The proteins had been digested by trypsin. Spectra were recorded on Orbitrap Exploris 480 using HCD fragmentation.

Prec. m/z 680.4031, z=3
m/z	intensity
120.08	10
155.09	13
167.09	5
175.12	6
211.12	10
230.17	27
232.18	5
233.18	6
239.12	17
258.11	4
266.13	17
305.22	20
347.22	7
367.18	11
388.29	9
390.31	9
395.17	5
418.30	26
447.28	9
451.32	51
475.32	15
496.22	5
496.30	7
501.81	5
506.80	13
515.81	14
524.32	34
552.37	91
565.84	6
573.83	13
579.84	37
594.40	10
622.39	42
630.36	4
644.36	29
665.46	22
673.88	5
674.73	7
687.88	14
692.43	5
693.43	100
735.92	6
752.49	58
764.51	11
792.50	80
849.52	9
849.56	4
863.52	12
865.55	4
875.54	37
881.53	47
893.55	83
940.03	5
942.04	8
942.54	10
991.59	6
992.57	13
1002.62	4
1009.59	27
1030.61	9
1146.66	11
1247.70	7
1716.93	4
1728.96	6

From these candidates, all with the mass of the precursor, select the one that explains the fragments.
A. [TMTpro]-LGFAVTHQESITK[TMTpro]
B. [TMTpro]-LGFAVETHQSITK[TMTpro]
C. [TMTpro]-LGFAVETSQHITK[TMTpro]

Chosen: A ([TMTpro]-LGFAVTHQESITK[TMTpro]). Ion matches (b and y): 20 for A, 13 for B and 11 for C.

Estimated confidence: confident
Assigned peaks: 120.08: imm. F, 211.12: internal-TH-28, 239.12: internal-TH, 258.11: internal-QE, 266.13: internal-HQ, 305.22: cleaved tag, 367.18: internal-THQ, 390.31: a1, 395.17: internal-HQE, 418.30: b1, 451.32: y1, 475.32: b2, 496.22: internal-THQE, 496.30: y6-18(2+), 506.80: b7-18(2+), 515.81: b7(2+), 552.37: y2, 573.83: y7(2+), 579.84: b8(2+), 594.40: a3, 622.39: b3, 644.36: b9(2+), 665.46: y3, 674.73: precursor-17(3+), 687.88: b10(2+), 693.43: b4, 752.49: y4, 764.51: a5, 792.50: b5, 863.52: y5-18, 865.55: a6, 875.54: b6-18, 881.53: y5, 893.55: b6, 991.59: y6-18, 992.57: y6-17, 1002.62: a7, 1009.59: y6, 1030.61: b7, 1146.66: y7, 1247.70: y8